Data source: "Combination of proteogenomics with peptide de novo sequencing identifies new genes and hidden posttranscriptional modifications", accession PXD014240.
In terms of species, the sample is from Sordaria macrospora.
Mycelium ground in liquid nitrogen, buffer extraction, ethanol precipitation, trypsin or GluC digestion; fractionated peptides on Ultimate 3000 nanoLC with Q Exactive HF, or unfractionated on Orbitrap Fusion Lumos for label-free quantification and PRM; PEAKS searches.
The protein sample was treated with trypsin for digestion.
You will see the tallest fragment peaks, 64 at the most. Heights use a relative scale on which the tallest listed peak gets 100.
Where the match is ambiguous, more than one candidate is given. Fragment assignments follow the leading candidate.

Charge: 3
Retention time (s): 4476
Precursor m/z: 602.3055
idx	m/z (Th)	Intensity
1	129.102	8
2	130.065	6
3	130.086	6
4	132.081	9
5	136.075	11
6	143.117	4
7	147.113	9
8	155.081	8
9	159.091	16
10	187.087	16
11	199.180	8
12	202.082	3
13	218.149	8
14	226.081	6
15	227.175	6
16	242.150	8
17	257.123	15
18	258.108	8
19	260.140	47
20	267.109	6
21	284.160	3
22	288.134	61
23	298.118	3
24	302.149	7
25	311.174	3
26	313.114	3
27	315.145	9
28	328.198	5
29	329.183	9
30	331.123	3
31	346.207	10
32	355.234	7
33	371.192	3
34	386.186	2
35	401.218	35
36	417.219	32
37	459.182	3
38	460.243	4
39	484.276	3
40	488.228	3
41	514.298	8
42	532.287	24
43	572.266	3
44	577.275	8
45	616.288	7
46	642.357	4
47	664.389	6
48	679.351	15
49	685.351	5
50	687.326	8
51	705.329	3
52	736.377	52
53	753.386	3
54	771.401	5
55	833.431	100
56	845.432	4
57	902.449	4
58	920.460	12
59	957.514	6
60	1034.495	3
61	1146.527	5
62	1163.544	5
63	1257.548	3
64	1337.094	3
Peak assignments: y1-H2O+ = 129.102; y1-NH3+ = 130.086; y1+ = 147.113; int(PG) = 155.081; W immonium = 159.091; int(LL-CO) = 199.180; int(NS) = 202.082; y2+ = 218.149; int(LL) = 227.175; int(LQ) = 242.150; int(QE) = 258.108; a2+ = 260.140; b2+ = 288.134; int(PGF) = 302.149; int(ENS-H2O) = 313.114; int(WQ) = 315.145; y3-H2O+ = 328.198; y3-NH3+ = 329.183; int(ENS) = 331.123; y3+ = 346.207; int(LLQ) = 355.234; int(LQE) = 371.192; b3+ = 401.218; y7++ = 417.219; int(QENS) = 459.182; int(LLQE) = 484.276; int(PGFW) = 488.228; b4+ = 514.298; y4+ = 532.287; int(PGFWQ) = 616.288; b5+ = 642.357; y5+ = 679.351; int(PGFWQA) = 687.326; y6+ = 736.377; b6-H2O+ = 753.386; b6+ = 771.401; y7+ = 833.431; y8-H2O+ = 902.449; y8+ = 920.460; y9+ = 1034.495; y10-NH3+ = 1146.527; y10+ = 1163.544
Assignment: TWLLQENSPGFWQAK 99%
Modified residues: none
Matched intensity: 82%
Bond coverage: 13 of 14
Protein: Cellular morphogenesis protein (SMACR_00426, A0A8S8ZSJ4)
Organism: Sordaria macrospora
Observed mass: 1803.895 Da